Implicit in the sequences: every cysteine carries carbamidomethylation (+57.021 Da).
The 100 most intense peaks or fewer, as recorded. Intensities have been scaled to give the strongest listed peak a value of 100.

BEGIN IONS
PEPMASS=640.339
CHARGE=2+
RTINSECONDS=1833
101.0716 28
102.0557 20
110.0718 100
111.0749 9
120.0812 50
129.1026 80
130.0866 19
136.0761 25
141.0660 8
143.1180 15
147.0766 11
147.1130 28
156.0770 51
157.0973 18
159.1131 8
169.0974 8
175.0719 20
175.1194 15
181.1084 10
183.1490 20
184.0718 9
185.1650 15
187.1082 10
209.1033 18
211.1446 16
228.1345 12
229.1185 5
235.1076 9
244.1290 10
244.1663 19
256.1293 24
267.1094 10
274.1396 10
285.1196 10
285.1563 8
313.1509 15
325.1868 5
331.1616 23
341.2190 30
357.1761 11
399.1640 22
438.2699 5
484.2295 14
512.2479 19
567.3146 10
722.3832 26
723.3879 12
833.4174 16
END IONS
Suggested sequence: SSVGVQPILNEH
Estimated confidence: confident
Mods: none | Elemental formula: C55H90N16O19 | Calculated monoisotopic mass: 1278.6568 Da | Intensity explained: 54% | Backbone bonds with an ion: 8 of 11 | Neutral mass: 1278.663 Da | Order taken from the database: V5-Q6, P7-I8
Fragment matches: 101.07 -> imm. Q; 102.06 -> imm. E; 110.07 -> imm. H; 111.07 -> imm. H iso1; 147.08 -> a2; 156.08 -> y1; 175.07 -> b2; 244.13 -> int(SVG); 256.13 -> b3-H2O; 267.11 -> y2-H2O; 274.14 -> b3; 285.12 -> y2; 285.16 -> int(GVQ); 313.15 -> b4-H2O; 325.19 -> int(VQP); 331.16 -> b4; 341.22 -> int(ILN); 357.18 -> int(LNE); 399.16 -> y3; 438.27 -> int(VQPI); 512.25 -> y4; 567.31 -> int(PILNE); 722.38 -> y6; 723.39 -> y6 iso1; 833.42 -> y7-NH3

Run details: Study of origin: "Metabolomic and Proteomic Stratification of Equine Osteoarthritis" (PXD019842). Taxonomy: Equus caballus. Experimental condition: material: synovial fluid; extract: native (no depletion). Proteins were digested with trypsin. Instrument for these spectra: Q Exactive.